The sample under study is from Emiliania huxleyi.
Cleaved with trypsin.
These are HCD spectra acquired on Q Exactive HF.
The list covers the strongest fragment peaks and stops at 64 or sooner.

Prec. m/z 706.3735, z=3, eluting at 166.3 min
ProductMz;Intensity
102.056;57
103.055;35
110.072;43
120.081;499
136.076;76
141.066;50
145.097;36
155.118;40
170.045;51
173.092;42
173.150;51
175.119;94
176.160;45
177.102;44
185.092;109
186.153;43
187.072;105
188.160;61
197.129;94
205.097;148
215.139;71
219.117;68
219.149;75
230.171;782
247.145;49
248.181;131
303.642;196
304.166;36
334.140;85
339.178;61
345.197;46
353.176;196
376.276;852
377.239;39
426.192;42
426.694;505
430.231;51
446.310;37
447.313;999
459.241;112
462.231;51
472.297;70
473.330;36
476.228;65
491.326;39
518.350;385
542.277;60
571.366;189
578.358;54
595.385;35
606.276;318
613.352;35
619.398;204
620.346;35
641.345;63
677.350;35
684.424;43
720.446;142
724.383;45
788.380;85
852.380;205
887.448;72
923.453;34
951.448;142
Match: [TMT6plex]-DNM[Oxidation]VM[Oxidation]VFGEITTAAK[TMT6plex]
Confidence in the match: very strong
PTMs: a TMT 6/10/11-plex tag on the N-terminus, oxidation on M3, oxidation on M5 and a TMT 6/10/11-plex tag on K15 | Chemical formula: C86[13C]8H155N19[15N]2O29S2 | Calculated mass: 2116.0950 Da | Intensity explained: 68% | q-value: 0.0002
Fragment annotation:
376.276 → y1
447.313 → y2
518.350 → y3
619.398 → y4
720.446 → y5
345.197 → b1
459.241 → b2
606.276 → b3
852.380 → b5
951.448 → b6
542.277 → b3-64
641.345 → b4-64
788.380 → b5-64
887.448 → b6-64
923.453 → a6
145.097 → TA-28 internal
173.092 → TA internal
177.102 → FG-28 internal
187.072 → GE internal
197.129 → IT-18 internal
205.097 → FG internal
215.139 → IT internal
219.149 → VF-28 internal
247.145 → VF internal
304.166 → VFG internal
334.140 → FGE internal
102.056 → immonium E
120.081 → immonium F
230.171 → intact tag